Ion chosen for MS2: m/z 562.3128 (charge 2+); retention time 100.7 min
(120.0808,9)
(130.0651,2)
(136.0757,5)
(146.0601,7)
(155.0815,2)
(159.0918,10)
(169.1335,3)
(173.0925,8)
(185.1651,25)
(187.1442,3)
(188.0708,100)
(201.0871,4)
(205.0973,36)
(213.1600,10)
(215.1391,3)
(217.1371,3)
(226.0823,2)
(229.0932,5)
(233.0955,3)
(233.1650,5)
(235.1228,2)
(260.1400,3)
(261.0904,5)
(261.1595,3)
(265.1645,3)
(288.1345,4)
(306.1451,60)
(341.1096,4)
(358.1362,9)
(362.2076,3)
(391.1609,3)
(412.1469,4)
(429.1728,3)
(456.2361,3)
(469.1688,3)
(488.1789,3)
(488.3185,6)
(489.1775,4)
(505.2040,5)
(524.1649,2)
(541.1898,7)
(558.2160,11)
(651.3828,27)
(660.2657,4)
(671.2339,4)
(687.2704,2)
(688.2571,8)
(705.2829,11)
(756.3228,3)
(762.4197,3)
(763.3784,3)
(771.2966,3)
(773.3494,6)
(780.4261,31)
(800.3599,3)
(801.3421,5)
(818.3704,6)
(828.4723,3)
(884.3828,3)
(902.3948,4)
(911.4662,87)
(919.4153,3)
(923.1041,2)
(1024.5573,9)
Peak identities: 136.08 [Y immonium], 185.17 [a2], 213.16 [b2], 456.24 [y7^2], 488.32 [y4], 651.38 [y5], 762.42 [y6-H2O], 780.43 [y6], 911.47 [y7], 1024.56 [y8]
Proposed sequence: VLMEYIRSL (confident, 99%)
Modified residues: none | Precursor mass error: +0.3 ppm | Protein: Regulator of MON1-CCZ1 complex (RMC1, Q96DM3) | Protein's organism: Homo sapiens | Measured neutral mass: 1122.611 Da
Probably co-isolated: AENNEFITW [z=2] - 201.09 [b2], 205.10 [y1], 306.15 [y2], 429.17 [b4], 558.22 [b5], 705.28 [b6], 818.37 [b7], 919.42 [b8]

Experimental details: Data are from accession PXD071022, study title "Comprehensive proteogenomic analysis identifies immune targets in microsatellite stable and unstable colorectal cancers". Taxon: Homo sapiens. The sample: material: primary tumor tissue (colon); clinical group: colorectal adenocarcinoma; extract: HLA class I peptides (W6/32 immunoprecipitation). Protease treatment was omitted before the peptides were measured. Instrument for these spectra: Orbitrap Ascend.